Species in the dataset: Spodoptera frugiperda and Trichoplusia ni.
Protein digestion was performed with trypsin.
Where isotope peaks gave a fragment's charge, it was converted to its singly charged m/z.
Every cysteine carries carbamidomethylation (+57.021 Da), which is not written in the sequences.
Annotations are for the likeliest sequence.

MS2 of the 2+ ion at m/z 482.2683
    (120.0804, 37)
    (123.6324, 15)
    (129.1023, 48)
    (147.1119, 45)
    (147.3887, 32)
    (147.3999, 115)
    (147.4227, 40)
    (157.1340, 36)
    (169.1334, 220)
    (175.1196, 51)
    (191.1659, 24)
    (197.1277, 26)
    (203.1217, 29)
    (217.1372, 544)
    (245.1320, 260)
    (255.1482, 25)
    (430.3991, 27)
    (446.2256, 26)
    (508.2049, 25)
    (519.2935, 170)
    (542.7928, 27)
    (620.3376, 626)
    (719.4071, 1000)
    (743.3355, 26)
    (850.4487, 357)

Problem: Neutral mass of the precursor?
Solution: Taking the proton mass 1.00728 off the m/z and then multiplying by 2 gives 962.522 Da.

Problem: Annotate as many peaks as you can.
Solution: 175.1196 = y1 +R, 519.2935 = y5, 620.3376 = y6 +T, 719.4071 = y7 +V, 850.4487 = y8 +M, 245.1320 = b2 +IM, 217.1372 = a2

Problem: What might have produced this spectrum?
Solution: IMVTGTSVR 99%

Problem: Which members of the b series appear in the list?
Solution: b2.